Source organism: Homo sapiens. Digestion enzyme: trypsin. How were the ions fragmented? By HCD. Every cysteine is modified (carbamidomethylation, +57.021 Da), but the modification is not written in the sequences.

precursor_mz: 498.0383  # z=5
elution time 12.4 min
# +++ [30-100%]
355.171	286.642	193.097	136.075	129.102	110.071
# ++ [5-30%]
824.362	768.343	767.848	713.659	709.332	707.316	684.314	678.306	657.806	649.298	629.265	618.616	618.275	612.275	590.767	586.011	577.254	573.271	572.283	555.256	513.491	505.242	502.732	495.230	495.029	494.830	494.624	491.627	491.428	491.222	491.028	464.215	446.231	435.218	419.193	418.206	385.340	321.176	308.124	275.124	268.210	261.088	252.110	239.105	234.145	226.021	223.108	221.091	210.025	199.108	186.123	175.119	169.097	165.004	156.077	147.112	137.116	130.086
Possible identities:
#1 KGYSPTHREEEYGKN(deam)HHNSSK [95%]
Formula: C105H156N34O37 | Explained intensity: 69% | Bonds covered: 13 of 20 | Protein: Filaggrin (FLG, P20930) | Location: 162-182 | Order taken from the database: K1-G2, Y3-S4, P5-T6, H7-E11
Matched peaks:
y1	147.11
y2	234.15
y3	321.18
y4	435.22
y5^2+	286.64
y6	709.33
y6^2+	355.17
y7	824.36
y9^2+	505.24
y15^3+	618.28
y17^3+	684.31
b2	186.12
b11^2+	657.81
b13^2+	767.85
y1-18	129.10
y1-17	130.09
y5-17	555.26
b2-17	169.10
b4-18	418.21
b4-17	419.19
b11-17^2+	649.30
p-17^5+	494.62
int(GY-28)	193.10
int(PT)	199.11
int(GY)	221.09
int(HN)	252.11
int(HH)	275.12
int(GYS)	308.12
int(YGKN(deam))	464.22
Imm-H	110.07
Imm-Y	136.08
p-17^5+ iso1	494.83
p-17^5+ iso2	495.03
p-17^5+ iso3	495.23
b13^2+ iso1	768.34